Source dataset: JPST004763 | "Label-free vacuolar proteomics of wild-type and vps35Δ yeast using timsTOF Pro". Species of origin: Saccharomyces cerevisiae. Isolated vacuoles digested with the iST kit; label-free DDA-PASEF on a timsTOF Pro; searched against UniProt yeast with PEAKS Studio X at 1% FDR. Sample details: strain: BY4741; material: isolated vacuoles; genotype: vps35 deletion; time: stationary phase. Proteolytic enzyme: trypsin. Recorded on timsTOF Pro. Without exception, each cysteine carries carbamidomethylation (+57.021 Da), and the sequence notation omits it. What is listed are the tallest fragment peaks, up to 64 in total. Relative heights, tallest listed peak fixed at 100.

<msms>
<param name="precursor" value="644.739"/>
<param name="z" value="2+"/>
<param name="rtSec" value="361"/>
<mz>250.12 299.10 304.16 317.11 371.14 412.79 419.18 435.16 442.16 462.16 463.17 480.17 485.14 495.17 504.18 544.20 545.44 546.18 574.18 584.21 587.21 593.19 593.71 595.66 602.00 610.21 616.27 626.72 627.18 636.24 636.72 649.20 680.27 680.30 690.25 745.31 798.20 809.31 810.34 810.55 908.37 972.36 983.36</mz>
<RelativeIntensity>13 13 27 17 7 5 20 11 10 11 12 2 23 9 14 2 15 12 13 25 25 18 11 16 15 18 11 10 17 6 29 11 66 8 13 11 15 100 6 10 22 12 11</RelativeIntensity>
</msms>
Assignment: DSNYEGGM(ox)DER
Confidence: secure, 99%
PTMs: oxidation on M8 | Chemical formula: C49H73N15O24S | Backbone bonds with an ion: 4 of 10 | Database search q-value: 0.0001 | Taxon: Saccharomyces cerevisiae | Stretches of unproven order: D1-N3, G6-D9, E10-R11
Fragment assignments: 304.16 = y2 | 317.11 = b3 | 462.16 = b4-H2O | 480.17 = b4 | 616.27 = y6-CH4SO | 649.20 = b6-NH3 | 680.27 = y6 | 745.31 = y7-CH4SO | 809.31 = y7 | 908.37 = y8-CH4SO | 972.36 = y8